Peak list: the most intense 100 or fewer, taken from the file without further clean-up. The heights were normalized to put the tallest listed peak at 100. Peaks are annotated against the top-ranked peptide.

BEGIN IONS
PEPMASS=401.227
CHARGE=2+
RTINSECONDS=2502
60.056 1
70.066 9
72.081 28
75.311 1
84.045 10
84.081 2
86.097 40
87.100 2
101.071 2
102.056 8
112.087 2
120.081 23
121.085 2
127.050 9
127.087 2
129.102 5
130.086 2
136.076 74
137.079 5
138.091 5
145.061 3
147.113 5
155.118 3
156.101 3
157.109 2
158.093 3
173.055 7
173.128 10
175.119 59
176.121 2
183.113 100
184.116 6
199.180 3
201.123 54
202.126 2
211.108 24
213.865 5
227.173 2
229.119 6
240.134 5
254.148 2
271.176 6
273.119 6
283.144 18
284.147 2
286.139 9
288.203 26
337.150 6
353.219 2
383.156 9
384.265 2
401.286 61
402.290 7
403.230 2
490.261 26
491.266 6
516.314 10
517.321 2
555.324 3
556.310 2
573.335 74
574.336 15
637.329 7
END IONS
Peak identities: y1 175.119, y2 288.203, y4 516.314, y5 573.335, b2 229.119, b3 286.139, y1-H2O 157.109, y1-NH3 158.093, y2-NH3 271.176, y5-H2O 555.324, y5-NH3 556.310, b2-H2O 211.108, b4-H2O 383.156, a1 102.056, a2 201.123, internal-GD-CO 145.061, internal-GD 173.055, internal-LI-CO 199.180, internal-LI 227.173, V immonium 72.081, E-H2O immonium 84.045, L/I immonium 86.097, R-NH3 immonium 112.087, L/I immonium isotope 87.100, y1 isotope 176.121, a2 isotope 202.126, y4 isotope 517.321, y5 isotope 574.336
Sequence: EVGDLIR (confidence 0.60)

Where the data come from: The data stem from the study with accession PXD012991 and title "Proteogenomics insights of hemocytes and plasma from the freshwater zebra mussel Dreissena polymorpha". Sample: Dreissena polymorpha. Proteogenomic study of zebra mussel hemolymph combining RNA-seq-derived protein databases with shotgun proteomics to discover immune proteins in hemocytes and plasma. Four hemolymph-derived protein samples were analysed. enzyme=trypsin. Measurements were performed with Q Exactive as the instrument.